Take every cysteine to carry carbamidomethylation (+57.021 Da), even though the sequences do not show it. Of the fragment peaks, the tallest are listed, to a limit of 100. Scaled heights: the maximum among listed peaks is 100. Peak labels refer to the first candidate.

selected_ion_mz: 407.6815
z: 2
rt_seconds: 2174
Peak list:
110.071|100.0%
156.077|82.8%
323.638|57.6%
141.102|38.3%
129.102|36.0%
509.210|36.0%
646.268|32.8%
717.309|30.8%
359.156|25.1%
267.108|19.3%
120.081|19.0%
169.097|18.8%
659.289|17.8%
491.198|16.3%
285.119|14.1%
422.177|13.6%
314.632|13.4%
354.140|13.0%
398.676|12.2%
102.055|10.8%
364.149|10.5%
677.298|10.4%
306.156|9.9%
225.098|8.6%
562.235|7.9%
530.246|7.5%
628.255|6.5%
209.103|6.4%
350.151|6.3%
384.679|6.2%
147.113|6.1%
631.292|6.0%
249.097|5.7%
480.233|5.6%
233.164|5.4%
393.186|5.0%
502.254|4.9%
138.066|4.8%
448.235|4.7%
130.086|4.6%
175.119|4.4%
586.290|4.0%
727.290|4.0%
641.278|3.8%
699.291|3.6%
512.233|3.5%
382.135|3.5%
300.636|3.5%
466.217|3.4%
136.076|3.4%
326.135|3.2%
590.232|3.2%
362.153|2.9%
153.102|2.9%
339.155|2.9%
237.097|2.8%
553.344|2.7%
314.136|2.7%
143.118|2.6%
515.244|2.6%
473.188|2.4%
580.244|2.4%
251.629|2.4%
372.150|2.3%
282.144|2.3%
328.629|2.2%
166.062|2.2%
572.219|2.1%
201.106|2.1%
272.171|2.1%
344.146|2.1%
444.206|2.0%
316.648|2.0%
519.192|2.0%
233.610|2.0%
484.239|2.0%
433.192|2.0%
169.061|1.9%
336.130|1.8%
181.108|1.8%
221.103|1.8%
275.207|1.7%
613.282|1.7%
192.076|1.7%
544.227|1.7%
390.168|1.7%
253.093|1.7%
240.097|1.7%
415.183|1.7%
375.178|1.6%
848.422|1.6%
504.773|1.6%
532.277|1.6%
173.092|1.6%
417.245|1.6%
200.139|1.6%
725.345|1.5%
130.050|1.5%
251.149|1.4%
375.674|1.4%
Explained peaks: [(156.077, "y1 +H"), (285.119, "y2 +E"), (422.177, "y3 +H"), (509.210, "y4 +S"), (646.268, "y5 +H"), (323.638, "y5^2"), (717.309, "y6 +A"), (359.156, "y6^2"), (169.097, "b2 +PA"), (306.156, "b3 +H"), (393.186, "b4 +S"), (530.246, "b5 +H"), (659.289, "b6 +E"), (138.066, "y1-18"), (267.108, "y2-18"), (491.198, "y4-18"), (628.255, "y5-18"), (314.632, "y5-18^2"), (699.291, "y6-18"), (350.151, "y6-18^2"), (375.178, "b4-18"), (512.233, "b5-18"), (641.278, "b6-18"), (141.102, "a2"), (502.254, "a5"), (631.292, "a6"), (398.676, "parent-18^2"), (181.108, "int AH-28"), (209.103, "int AH"), (225.098, "int HS"), (336.130, "int SHE-18"), (354.140, "int SHE"), (433.192, "int AHSH"), (102.055, "immonium E"), (110.071, "immonium H")]
Proposed sequence: PAHSHEH, probability 0.99
PTMs: none
Formula: C34H47N13O11
Calculated mass: 813.3518 Da
Error: -4.1 ppm
Share of listed intensity explained: 72%
Backbone bonds with an ion: 6 of 6
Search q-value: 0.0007
Observed mass: 813.348 Da
Termini: one end was not made by the enzyme
Stretches of unproven order: none

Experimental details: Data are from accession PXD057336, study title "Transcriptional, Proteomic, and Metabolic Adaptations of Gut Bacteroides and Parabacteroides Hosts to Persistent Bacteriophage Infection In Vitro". For digestion, trypsin was used. The fragmentation method was HCD, and the measurements were made on Orbitrap Exploris 480.